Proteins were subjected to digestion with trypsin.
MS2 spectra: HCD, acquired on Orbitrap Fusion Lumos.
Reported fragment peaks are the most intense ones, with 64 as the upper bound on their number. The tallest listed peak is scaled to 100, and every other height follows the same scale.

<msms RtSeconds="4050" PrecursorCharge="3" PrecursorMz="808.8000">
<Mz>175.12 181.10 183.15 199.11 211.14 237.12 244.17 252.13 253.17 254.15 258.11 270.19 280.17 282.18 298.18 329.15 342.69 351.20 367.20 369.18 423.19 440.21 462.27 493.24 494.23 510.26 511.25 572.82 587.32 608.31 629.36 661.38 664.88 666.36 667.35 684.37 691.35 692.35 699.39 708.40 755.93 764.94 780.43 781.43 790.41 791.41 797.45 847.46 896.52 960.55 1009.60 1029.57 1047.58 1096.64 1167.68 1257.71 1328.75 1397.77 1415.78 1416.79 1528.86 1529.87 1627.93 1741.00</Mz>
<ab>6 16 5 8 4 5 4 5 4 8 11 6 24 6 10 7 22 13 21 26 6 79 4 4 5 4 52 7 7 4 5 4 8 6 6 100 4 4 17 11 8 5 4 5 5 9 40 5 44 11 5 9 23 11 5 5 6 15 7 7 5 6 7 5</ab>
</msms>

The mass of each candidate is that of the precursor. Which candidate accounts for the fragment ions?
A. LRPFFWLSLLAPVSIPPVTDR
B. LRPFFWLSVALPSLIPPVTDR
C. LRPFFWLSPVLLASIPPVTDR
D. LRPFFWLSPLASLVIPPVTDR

D fits best.

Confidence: 0.99
Peaks accounted for: 175.12 -> y1 | 183.15 -> internal PL-CO | 211.14 -> internal PL | 237.12 -> y4-NH3^2 | 253.17 -> b2-NH3 | 280.17 -> internal LSP-H2O | 282.18 -> internal PLA | 298.18 -> internal LSP | 342.69 -> y6^2 | 510.26 -> internal PPVTD | 572.82 -> b9^2 | 587.32 -> y5 | 629.36 -> b10^2 | 661.38 -> b5 | 664.88 -> b11^2 | 666.36 -> y6-H2O | 667.35 -> y6-NH3 | 684.37 -> y6 | 699.39 -> b12-H2O^2 | 708.40 -> b12^2 | 755.93 -> b13-H2O^2 | 764.94 -> b13^2 | 780.43 -> y7-NH3 | 797.45 -> y7 | 847.46 -> b6 | 896.52 -> y8 | 960.55 -> b7 | 1009.60 -> y9 | 1029.57 -> y18^2 | 1047.58 -> b8 | 1096.64 -> y10 | 1167.68 -> y11 | 1257.71 -> b10 | 1328.75 -> b11 | 1397.77 -> b12-H2O | 1415.78 -> b12 | 1416.79 -> b12 M+1 | 1528.86 -> b13 | 1529.87 -> b13 M+1 | 1627.93 -> b14